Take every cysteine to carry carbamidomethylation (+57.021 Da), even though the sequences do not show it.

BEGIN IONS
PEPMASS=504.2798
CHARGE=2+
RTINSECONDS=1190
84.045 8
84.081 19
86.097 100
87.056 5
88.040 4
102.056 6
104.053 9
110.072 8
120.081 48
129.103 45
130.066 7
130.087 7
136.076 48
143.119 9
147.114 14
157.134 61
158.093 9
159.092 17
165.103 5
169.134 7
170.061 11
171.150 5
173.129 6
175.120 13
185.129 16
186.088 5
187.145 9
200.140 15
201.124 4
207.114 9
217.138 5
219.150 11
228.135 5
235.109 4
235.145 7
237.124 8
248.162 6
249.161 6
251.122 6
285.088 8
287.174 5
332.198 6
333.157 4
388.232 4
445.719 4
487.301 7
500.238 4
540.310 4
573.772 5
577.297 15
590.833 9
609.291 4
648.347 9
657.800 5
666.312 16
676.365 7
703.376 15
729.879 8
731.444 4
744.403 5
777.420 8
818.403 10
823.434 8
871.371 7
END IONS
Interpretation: IAFVGSTGAGK, probability 75%; LAFVGSTGAGK, probability 25%
The I/L forms fit the peaks equally well.
Assignments, assuming the first:
- 84.081: K-NH3 immonium
- 86.097: L/I immonium
- 120.081: F immonium
- 129.103: y1-H2O
- 130.087: y1-NH3
- 147.114: y1
- 157.134: a2
- 185.129: b2
- 186.088: int(GAG)
- 332.198: b3
- 577.297: y7
- 676.365: b7
- 823.434: y9

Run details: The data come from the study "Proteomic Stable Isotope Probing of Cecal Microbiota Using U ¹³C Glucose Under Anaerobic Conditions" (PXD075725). The protein sample was treated with trypsin for digestion. The spectra come from Orbitrap Fusion Lumos, and fragmentation was by HCD.